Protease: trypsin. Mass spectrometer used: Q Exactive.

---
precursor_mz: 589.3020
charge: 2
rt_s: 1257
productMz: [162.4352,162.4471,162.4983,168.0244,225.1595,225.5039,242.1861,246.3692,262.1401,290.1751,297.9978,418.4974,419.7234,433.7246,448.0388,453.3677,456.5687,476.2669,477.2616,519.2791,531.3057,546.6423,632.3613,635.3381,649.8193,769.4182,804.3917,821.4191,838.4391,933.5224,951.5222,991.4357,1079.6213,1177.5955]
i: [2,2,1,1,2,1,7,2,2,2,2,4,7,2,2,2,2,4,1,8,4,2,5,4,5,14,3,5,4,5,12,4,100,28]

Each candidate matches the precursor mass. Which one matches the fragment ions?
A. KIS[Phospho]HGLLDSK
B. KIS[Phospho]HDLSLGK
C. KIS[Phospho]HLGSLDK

Best fit: C
Matched b and y ion counts: 3 for A, 3 for B and 5 for C.

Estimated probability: 99%
Annotated peaks: 225.16 (b2-NH3) | 242.19 (b2) | 262.14 (y2) | 419.72 (y8-H3PO4 2+) | 476.27 (y9-H3PO4 2+) | 519.28 (y5) | 632.36 (y6) | 769.42 (y7) | 838.44 (y8-H3PO4) | 933.52 (b9-H3PO4) | 951.52 (y9-H3PO4) | 1177.60 (parent)